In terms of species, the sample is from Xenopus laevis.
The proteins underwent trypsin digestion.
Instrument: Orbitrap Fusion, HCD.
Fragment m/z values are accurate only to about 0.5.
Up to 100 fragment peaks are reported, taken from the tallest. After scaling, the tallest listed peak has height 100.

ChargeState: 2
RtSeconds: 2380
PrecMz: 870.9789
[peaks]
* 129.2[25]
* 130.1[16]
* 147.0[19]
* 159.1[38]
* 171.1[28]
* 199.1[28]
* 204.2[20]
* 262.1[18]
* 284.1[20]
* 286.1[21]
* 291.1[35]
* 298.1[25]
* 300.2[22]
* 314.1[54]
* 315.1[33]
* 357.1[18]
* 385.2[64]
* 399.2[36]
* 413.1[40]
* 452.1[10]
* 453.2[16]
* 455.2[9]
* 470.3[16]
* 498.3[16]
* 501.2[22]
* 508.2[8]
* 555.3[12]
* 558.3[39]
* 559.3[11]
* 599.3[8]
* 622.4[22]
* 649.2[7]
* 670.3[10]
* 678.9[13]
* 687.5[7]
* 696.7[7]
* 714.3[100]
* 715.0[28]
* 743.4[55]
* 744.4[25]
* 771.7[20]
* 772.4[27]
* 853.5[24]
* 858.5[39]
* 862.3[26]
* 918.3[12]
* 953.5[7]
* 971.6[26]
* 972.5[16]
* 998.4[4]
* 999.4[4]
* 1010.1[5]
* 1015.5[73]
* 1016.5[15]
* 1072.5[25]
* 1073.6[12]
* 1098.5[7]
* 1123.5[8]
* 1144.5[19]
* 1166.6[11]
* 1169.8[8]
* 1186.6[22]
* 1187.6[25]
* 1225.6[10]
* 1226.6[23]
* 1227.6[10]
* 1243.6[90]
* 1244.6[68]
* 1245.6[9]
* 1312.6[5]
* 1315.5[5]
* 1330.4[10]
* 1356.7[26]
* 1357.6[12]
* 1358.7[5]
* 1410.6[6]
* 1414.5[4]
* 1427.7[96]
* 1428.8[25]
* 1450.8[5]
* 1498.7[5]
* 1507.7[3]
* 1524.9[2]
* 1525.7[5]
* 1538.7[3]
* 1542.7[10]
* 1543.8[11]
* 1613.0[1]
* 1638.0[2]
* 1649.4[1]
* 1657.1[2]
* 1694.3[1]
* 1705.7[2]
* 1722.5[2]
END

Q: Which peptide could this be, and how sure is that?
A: VVDALGNTIDGKGPIGSK
Posterior probability: 99%

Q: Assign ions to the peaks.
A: [(129.2, "y1-H2O"), (147.0, "y1"), (171.1, "a2"), (199.1, "b2"), (286.1, "a3"), (291.1, "y3"), (314.1, "b3"), (357.1, "a4"), (385.2, "b4"), (470.3, "a5"), (498.3, "b5"), (501.2, "y5"), (555.3, "b6"), (558.3, "y6"), (559.3, "y6 M+1"), (622.4, "y13^2"), (678.9, "y14^2"), (714.3, "y15^2"), (743.4, "y8"), (744.4, "y8 M+1"), (772.4, "y16^2"), (858.5, "y9"), (862.3, "p-H2O^2"), (953.5, "y10-H2O"), (971.6, "y10"), (972.5, "y10 M+1"), (998.4, "b10"), (1072.5, "y11"), (1073.6, "y11 M+1"), (1166.6, "b12-NH3"), (1186.6, "y12"), (1225.6, "y13-H2O"), (1226.6, "y13-NH3"), (1227.6, "y13-NH3 M+1"), (1243.6, "y13"), (1244.6, "y13 M+1"), (1356.7, "y14"), (1357.6, "y14 M+1"), (1410.6, "y15-NH3"), (1427.7, "y15"), (1428.8, "y15 M+1"), (1450.8, "b15"), (1507.7, "b16"), (1525.7, "y16-NH3"), (1542.7, "y16"), (1543.8, "y16 M+1")]

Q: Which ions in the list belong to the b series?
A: b2, b3, b4, b5, b6, b10, b15 and b16.

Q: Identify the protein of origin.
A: ATP synthase F(1) complex subunit alpha, mitochondrial (atp5f1a, P08428), residues 151 to 168; number of other genes with the same peptide: 1.